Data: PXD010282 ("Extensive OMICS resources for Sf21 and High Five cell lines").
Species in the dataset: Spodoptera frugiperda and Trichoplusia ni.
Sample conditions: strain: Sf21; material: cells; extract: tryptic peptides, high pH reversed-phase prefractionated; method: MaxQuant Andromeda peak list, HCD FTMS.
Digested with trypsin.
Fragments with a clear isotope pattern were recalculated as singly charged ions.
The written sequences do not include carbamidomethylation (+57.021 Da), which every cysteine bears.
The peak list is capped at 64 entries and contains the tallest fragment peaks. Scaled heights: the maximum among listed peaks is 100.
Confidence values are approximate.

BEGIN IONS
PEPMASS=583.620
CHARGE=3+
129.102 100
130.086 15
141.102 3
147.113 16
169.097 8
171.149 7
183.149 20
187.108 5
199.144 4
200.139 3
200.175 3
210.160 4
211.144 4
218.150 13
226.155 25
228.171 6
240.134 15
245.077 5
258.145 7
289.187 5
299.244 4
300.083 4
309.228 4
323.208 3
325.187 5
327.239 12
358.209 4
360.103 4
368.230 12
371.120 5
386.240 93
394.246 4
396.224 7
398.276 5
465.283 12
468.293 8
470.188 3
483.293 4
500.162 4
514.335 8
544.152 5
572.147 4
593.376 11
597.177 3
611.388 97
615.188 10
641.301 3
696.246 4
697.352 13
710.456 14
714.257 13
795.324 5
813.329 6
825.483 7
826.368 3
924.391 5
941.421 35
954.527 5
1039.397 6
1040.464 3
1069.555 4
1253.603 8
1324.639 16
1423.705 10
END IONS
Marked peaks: 147.113 (y1 +K); 218.150 (y2 +A); 289.187 (y3 +A); 386.240 (y4 +P); 514.335 (y5 +K); 611.388 (y6 +P); 710.456 (y7 +V); 825.483 (y8 +D); 954.527 (y9 +E); 1069.555 (y10 +D); 228.171 (b2 +KV); 327.239 (b3 +V); 398.276 (b4 +A); 795.324 (b7 +S[+79.9663]DD); 1039.397 (b9 +ED); 129.102 (y1-18); 130.086 (y1-17); 200.139 (y2-18); 368.230 (y4-18); 1253.603 (y12-98); 1324.639 (y13-98); 1423.705 (y14-98); 210.160 (b2-18); 211.144 (b2-17); 309.228 (b3-18); 697.352 (b7-98); 941.421 (b9-98); 200.175 (a2); 299.244 (a3); 141.102 (int(PA-28)); 169.097 (int(PA)); 171.149 (int(VV-28)); 199.144 (int(VV)); 226.155 (int(PK)); 240.134 (int(PAA)); 245.077 (int(DE)); 323.208 (int(PKP)); 360.103 (int(DDE)); 394.246 (int(PKPA)); 465.283 (int(PKPAA))
First choice: KVVAS[+79.9663]DDEDVPKPAAK, probability 95%
Formula: C72H122N19O29P | Calculated monoisotopic mass: 1747.8393 Da | Explained intensity: 81% | Bonds covered: 13 of 15 | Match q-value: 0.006 | Residues the ladder does not order: K1-V2, S5-D6